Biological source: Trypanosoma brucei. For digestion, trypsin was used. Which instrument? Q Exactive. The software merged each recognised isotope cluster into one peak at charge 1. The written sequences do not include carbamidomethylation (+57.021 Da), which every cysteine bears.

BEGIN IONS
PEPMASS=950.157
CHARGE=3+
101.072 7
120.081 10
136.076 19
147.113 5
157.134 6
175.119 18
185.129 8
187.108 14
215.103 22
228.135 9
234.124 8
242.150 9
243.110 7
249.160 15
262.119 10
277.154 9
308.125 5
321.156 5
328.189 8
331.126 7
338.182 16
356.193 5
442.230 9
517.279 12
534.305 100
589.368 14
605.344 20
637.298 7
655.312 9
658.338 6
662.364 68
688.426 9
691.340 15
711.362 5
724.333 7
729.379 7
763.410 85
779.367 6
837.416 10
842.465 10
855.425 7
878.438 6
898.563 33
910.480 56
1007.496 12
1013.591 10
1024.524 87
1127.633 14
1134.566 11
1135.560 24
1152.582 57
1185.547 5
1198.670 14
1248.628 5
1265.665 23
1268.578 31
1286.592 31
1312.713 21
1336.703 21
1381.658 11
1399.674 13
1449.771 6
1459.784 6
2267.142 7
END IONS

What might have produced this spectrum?
LYGSYASITGGDTLLALQNFTGAPVYR (99%)

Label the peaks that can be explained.
* 101.072 = Imm-Q
* 120.081 = Imm-F
* 136.076 = Imm-Y
* 157.134 = internal-LA-CO
* 175.119 = y1
* 185.129 = internal-LA
* 234.124 = internal-NF-CO
* 242.150 = internal-LQ
* 243.110 = internal-QN
* 249.160 = a2
* 262.119 = internal-NF
* 277.154 = b2
* 308.125 = internal-YGS
* 321.156 = y2-NH3
* 331.126 = internal-TGGD
* 338.182 = y2
* 356.193 = internal-LQN
* 517.279 = y4-NH3
* 534.305 = y4
* 605.344 = y5
* 637.298 = b6-H2O
* 655.312 = b6
* 662.364 = y6
* 724.333 = b7-H2O
* 763.410 = y7
* 837.416 = b8-H2O
* 855.425 = b8
* 910.480 = y8
* 1007.496 = y9-NH3
* 1024.524 = y9
* 1134.566 = y10-H2O
* 1135.560 = y10-NH3
* 1152.582 = y10
* 1185.547 = b12
* 1265.665 = y11
* 1268.578 = b13-H2O
* 1286.592 = b13
* 1336.703 = y12
* 1381.658 = b14-H2O
* 1399.674 = b14